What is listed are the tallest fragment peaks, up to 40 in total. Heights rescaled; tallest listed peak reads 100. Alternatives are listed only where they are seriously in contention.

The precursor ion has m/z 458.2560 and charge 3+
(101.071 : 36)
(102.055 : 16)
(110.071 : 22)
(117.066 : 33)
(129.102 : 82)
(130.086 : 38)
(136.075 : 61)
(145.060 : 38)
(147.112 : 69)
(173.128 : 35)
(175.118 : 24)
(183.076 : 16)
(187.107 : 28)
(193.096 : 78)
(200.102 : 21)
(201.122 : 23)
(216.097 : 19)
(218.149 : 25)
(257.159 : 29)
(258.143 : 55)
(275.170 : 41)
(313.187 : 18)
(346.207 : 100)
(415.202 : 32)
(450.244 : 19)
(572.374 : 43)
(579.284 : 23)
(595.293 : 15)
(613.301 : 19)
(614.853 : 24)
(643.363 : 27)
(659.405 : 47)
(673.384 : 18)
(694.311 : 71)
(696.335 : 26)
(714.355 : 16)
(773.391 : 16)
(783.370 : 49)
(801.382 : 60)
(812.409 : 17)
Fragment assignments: 147.112 = y1 +K, 275.170 = y2 +Q, 346.207 = y3 +A, 572.374 = y5 +IL, 659.405 = y6 +S, 614.853 = y11++, 643.363 = y12++ +G, 145.060 = b2 +SG, 415.202 = b4 +NR, 613.301 = b6 +PT, 714.355 = b7 +T, 801.382 = b8 +S, 129.102 = y1-H2O, 130.086 = y1-NH3, 257.159 = y2-H2O, 258.143 = y2-NH3, 595.293 = b6-H2O, 696.335 = b7-H2O, 783.370 = b8-H2O, 117.066 = a2, 773.391 = a8, 173.128 = int SI-CO, 200.102 = int AQ, 201.122 = int SI, 313.187 = int LAQ, 101.071 = Q immonium
Suggested sequence: SGNRPTTSILAQK, very strong, 99%
Formula: C57H101N19O20
Monoisotopic mass: 1371.7470 Da
Explained intensity: 69%
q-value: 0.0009
Taxon: Saccharomyces cerevisiae
Measured neutral mass: 1371.746 Da
Stretches of unproven order: N3-R4, P5-T6

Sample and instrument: organism=Saccharomyces cerevisiae. The sample: material: whole cell lysate, affinity pulldown eluate; medium: YPD; time: mid-exponential phase. The digesting enzyme was trypsin. The measurements were made on Q Exactive.